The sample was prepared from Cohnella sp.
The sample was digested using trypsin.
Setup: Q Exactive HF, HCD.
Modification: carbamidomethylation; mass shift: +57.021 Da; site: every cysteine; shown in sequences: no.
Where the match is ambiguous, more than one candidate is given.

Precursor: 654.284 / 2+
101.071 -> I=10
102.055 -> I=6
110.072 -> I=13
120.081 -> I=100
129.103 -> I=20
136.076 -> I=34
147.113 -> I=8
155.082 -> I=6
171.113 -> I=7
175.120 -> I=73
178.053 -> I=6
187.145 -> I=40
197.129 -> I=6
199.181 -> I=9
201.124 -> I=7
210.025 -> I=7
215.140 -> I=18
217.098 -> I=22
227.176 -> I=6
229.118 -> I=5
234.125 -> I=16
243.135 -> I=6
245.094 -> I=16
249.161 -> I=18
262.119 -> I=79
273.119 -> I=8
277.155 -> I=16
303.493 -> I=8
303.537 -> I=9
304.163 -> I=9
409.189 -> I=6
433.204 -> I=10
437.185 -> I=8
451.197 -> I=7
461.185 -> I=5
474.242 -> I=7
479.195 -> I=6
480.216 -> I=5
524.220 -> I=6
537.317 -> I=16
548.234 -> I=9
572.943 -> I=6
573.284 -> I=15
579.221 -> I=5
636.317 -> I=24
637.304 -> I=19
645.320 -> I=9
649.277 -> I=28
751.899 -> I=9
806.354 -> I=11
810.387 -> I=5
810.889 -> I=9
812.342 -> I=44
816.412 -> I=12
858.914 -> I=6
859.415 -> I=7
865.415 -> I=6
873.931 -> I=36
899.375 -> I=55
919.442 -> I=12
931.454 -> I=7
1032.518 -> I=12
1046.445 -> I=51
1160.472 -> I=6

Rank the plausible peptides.
FNFSYTDEER
How sure: very high, 99%
Other candidates: none close

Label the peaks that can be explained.
175.120 y1, 304.163 y2, 433.204 y3, 548.234 y4, 649.277 y5, 812.342 y6, 899.375 y7, 1046.445 y8, 262.119 b2, 409.189 b3, 245.094 b2-NH3, 479.195 b4-NH3, 234.125 a2, 102.055 imm. E, 120.081 imm. F, 136.076 imm. Y

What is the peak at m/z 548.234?
Peak at m/z 548.234, assigned y4: the last 4 residues (DEER), charge 1+.

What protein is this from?
PLP-dependent aminotransferase family protein (KB449_19495, A0ABT6TML6, Cohnella hashimotonis), residues 371 to 380.

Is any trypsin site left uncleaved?
No site was missed.

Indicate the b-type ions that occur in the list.
b2 and b3.